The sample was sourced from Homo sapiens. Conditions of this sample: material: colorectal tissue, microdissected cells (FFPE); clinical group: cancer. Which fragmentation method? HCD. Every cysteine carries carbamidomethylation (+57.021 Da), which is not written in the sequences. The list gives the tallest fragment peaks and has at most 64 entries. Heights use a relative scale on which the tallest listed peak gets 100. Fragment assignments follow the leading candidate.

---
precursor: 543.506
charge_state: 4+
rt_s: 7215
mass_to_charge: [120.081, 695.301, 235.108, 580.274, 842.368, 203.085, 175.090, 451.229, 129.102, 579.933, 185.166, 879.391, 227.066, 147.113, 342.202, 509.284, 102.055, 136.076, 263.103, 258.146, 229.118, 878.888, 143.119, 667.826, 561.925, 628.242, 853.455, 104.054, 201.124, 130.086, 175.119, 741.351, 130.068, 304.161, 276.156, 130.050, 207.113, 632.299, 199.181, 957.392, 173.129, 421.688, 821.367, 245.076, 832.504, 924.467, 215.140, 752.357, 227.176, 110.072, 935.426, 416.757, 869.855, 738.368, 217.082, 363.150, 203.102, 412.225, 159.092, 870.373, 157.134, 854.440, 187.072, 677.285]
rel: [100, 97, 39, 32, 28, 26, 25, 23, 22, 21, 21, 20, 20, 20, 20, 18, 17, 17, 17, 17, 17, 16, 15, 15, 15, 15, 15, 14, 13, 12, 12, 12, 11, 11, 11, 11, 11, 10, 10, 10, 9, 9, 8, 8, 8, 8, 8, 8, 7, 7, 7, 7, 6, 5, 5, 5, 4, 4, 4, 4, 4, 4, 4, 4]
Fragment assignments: 120.081 immonium F; 580.274 y10-NH3(2+); 203.085 b2; 175.090 a2; 129.102 y1-H2O; 879.391 y15(2+) M+1; 147.113 y1; 102.055 immonium E; 258.146 y2-H2O; 878.888 y15(2+); 667.826 y12(2+); 853.455 y7; 104.054 immonium M; 130.086 y1-NH3; 741.351 y13(2+); 130.068 y2-NH3(2+); 276.156 y2; 632.299 y11(2+); 821.367 y14(2+); 924.467 y8; 110.072 immonium H; 935.426 y16(2+); 738.368 y6-H2O; 203.102 y3(2+); 870.373 y15-NH3(2+)
Candidates, best first:
1. MAVIDCFASDHAPHTLEEK, probability 0.99
Modifications: only the fixed ones | Calculated monoisotopic mass: 2169.9823 Da | Share of listed intensity explained: 44% | Taxon: Homo sapiens | Neutral mass: 2169.995 Da | Order not shown by the fragments: M1-A2, S9-H11, P13-L16